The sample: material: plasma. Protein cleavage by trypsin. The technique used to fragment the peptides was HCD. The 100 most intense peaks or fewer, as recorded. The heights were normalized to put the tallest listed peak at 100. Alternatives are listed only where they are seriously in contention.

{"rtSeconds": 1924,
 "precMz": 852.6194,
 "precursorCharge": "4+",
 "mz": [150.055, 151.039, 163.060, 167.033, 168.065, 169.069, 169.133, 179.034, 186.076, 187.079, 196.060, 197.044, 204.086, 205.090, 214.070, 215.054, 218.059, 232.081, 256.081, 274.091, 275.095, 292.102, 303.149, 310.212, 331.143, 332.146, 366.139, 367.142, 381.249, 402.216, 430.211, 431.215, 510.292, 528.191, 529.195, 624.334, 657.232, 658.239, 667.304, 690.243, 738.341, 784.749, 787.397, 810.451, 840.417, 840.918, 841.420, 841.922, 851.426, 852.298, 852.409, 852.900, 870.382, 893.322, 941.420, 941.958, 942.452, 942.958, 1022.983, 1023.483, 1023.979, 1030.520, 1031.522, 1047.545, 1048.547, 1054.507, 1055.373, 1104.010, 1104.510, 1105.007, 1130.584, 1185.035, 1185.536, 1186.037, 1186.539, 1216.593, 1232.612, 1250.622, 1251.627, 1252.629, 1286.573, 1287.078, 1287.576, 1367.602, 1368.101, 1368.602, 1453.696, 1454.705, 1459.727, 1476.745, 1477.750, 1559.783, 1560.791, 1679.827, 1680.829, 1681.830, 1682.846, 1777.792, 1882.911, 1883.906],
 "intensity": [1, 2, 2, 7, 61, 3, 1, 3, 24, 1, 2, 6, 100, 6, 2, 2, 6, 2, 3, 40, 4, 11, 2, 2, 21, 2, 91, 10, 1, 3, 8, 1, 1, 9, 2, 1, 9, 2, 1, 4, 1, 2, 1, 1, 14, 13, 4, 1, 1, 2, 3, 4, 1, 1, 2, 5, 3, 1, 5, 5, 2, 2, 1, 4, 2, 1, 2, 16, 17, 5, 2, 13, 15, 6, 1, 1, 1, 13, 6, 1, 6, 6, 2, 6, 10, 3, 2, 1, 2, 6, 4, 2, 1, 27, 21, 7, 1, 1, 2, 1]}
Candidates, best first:
  C(+57.02)GLVPVLAENYNK with an N-glycan of about 1931 Da, composition not settled | strong, 90%
Observed mass: 3406.448 Da
Marked peaks:
* 168.07 = HexNAc-2H2O
* 169.07 = HexNAc-2H2O iso1
* 186.08 = HexNAc-H2O
* 187.08 = HexNAc-H2O iso1
* 204.09 = HexNAc
* 205.09 = HexNAc iso1
* 218.06 = b2+
* 303.15 = a3+
* 310.21 = int LVP
* 331.14 = b3+
* 332.15 = b3+ iso1
* 366.14 = HexHexNAc
* 367.14 = HexHexNAc iso1
* 381.25 = int PVLA
* 402.22 = a4+
* 430.21 = b4+
* 431.22 = b4+ iso1
* 510.29 = int PVLAE
* 528.19 = Hex2HexNAc
* 529.20 = Hex2HexNAc iso1
* 624.33 = int PVLAEN
* 667.30 = y5+
* 738.34 = y6+
* 810.45 = b8+
* 840.42 = Y1++
* 840.92 = Y1++ iso1
* 841.42 = Y1++ iso2
* 841.92 = Y1++ iso3
* 941.96 = Y2++
* 942.45 = Y2++ iso1
* 942.96 = Y2++ iso2
* 1022.98 = Y3++
* 1023.48 = Y3++ iso1
* 1023.98 = Y3++ iso2
* 1030.52 = y9-NH3+
* 1031.52 = y9-NH3+ iso1
* 1047.55 = y9+
* 1048.55 = y9+ iso1
* 1104.01 = Y4++
* 1104.51 = Y4++ iso1
* 1105.01 = Y4++ iso2
* 1185.04 = Y5++
* 1185.54 = Y5++ iso1
* 1186.04 = Y5++ iso2
* 1186.54 = Y5++ iso3
* 1216.59 = b11+
* 1476.75 = Y0+
* 1477.75 = Y0+ iso1
* 1679.83 = Y1+
* 1680.83 = Y1+ iso1
* 1681.83 = Y1+ iso2
* 1682.85 = Y1+ iso3
* 1882.91 = Y2+
* 1883.91 = Y2+ iso1